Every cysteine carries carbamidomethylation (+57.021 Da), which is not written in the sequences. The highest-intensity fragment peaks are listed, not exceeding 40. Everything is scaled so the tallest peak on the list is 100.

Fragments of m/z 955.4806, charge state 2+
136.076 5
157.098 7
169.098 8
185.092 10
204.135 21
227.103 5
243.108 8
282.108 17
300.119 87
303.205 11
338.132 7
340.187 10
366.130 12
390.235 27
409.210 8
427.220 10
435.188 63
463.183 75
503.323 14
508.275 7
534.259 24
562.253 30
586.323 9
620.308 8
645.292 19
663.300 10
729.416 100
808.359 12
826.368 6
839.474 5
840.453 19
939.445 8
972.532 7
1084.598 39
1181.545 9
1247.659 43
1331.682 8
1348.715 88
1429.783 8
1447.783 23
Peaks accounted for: 204.135 y2 +GK, 303.205 y3 +V, 390.235 y4 +S, 503.323 y5 +L, 729.416 y7 +PE, 1084.598 y10 +LNQ, 1247.659 y11 +Y, 1348.715 y12 +T, 1447.783 y13 +V, 185.092 b2 +PS, 300.119 b3 +D, 463.183 b4 +Y, 562.253 b5 +V, 663.300 b6 +T, 826.368 b7 +Y, 939.445 b8 +L, 1181.545 b10 +NQ, 840.453 y8-NH3, 1331.682 y12-NH3, 1429.783 y13-H2O, 282.108 b3-H2O, 645.292 b6-H2O, 808.359 b7-H2O, 157.098 a2, 435.188 a4, 534.259 a5, 227.103 int PE, 243.108 int NQ, 340.187 int PEL, 366.130 int SDY, 427.220 int PELS, 136.076 immonium Y
Proposed sequence: PSDYVTYLNQPELSVGK
Probability: 0.99
Modifications: none
Formula: C86H132N20O29
Precursor error: -0.1 ppm
Bonds covered: 12 of 16
Observed mass: 1908.947 Da
Residues the ladder does not order: P1-S2, N9-Q10, P11-E12, G16-K17

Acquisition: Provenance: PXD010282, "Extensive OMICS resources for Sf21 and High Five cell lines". The study's record names Spodoptera frugiperda and Trichoplusia ni. Conditions of this sample: strain: High Five; material: cells; extract: tryptic peptides, high pH reversed-phase prefractionated; method: MaxQuant Andromeda peak list, HCD FTMS. Protease for the digest: trypsin. These are deconvoluted peaks, so an ion of higher charge, the precursor included, can appear at its 1+ m/z.